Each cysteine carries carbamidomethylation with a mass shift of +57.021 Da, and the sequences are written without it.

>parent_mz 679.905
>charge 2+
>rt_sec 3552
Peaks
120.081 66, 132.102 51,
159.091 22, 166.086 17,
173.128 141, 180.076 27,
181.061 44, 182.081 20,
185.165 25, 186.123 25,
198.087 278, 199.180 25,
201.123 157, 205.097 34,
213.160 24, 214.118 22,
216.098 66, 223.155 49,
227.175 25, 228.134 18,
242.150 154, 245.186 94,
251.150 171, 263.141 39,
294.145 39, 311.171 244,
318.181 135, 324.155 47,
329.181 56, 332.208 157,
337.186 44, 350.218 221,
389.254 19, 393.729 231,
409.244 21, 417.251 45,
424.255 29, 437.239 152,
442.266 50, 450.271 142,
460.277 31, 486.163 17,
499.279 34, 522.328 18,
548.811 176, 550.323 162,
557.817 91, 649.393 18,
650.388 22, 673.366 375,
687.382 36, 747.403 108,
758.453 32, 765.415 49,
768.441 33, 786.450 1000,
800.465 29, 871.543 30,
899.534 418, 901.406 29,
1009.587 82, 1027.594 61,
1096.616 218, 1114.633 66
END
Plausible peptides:
* HLVPPEIIQSLL (0.99)
Bond coverage: 8 of 11
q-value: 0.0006
Organism: Homo sapiens
Measured neutral mass: 1357.795 Da
Peptide ends: one end was not made by the enzyme
Order not fixed by the main ion series: H1-L2, P4-E6
Matched peaks: 132.102 [y1], 245.186 [y2], 460.277 [y4], 1009.587 [y9], 251.150 [b2], 350.218 [b3], 673.366 [b6], 337.186 [b6^2+], 786.450 [b7], 393.729 [b7^2+], 899.534 [b8], 450.271 [b8^2+], 1027.594 [b9], 1114.633 [b10], 557.817 [b10^2+], 227.175 [y2-18], 442.266 [y4-18], 332.208 [b3-18], 768.441 [b7-18], 1096.616 [b10-18], 548.811 [b10-18^2+], 223.155 [a2], 758.453 [a7], 871.543 [a8], 173.128 [internal-SL-28], 185.165 [internal-LV-28], 198.087 [internal-QS-18], 201.123 [internal-SL], 213.160 [internal-LV], 216.098 [internal-QS], 242.150 [internal-IQ], 311.171 [internal-IQS-18], 324.155 [internal-PPE], 329.181 [internal-IQS], 437.239 [internal-PPEI], 550.323 [internal-PPEII]

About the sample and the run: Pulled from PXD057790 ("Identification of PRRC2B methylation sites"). Sample from Homo sapiens. Digestion enzyme: chymotrypsin. Recorded with HCD fragmentation (instrument: Q Exactive).